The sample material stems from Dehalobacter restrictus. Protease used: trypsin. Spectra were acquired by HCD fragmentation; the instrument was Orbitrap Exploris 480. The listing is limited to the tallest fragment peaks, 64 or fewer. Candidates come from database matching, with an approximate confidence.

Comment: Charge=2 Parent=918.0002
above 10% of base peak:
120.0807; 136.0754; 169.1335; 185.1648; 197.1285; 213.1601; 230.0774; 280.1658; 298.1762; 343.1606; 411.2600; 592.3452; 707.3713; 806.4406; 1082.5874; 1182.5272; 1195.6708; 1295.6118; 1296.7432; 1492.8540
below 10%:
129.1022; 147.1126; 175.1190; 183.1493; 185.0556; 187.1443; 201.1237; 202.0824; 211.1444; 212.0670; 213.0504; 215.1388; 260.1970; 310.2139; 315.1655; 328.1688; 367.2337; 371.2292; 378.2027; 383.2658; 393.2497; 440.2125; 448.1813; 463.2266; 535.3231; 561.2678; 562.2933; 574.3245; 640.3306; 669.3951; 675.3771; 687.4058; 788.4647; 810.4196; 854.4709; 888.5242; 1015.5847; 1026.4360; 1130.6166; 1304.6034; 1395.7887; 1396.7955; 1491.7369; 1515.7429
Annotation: 147.1126: y1, 260.1970: y2, 535.3231: y4, 592.3452: y5, 707.3713: y6, 806.4406: y7, 1082.5874: y9, 1195.6708: y10, 1395.7887: y12, 1492.8540: y13, 230.0774: b2, 343.1606: b3, 440.2125: b4, 640.3306: b6, 129.1022: y1-H2O, 371.2292: y3-NH3, 212.0670: b2-H2O, 213.0504: b2-NH3, 202.0824: a2, 315.1655: a3, 169.1335: PV-CO internal, 183.1493: IP-CO internal, 185.1648: LV-CO internal, 187.1443: TI-CO internal, 197.1285: PV internal, 201.1237: VT internal, 211.1444: IP internal, 213.1601: LV internal, 215.1388: TI internal, 280.1658: PVT-H2O internal, 298.1762: PVT internal, 310.2139: IPV internal, 378.2027: TIY internal, 411.2600: IPVT internal, 448.1813: N(deam)GFQ internal, 574.3245: PVTIY internal, 687.4058: PVTIYL internal, 120.0807: immonium F, 136.0754: immonium Y, 1396.7955: y12+i
First choice: DNIPVTIYLVN(deam)GFQLK
Reliability: 0.99
Calculated monoisotopic mass: 1833.9877 Da | Share of listed intensity explained: 78% | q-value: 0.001 | Source protein: RNA-binding protein Hfq (hfq, A0A857DI94) | Organism: Dehalobacter restrictus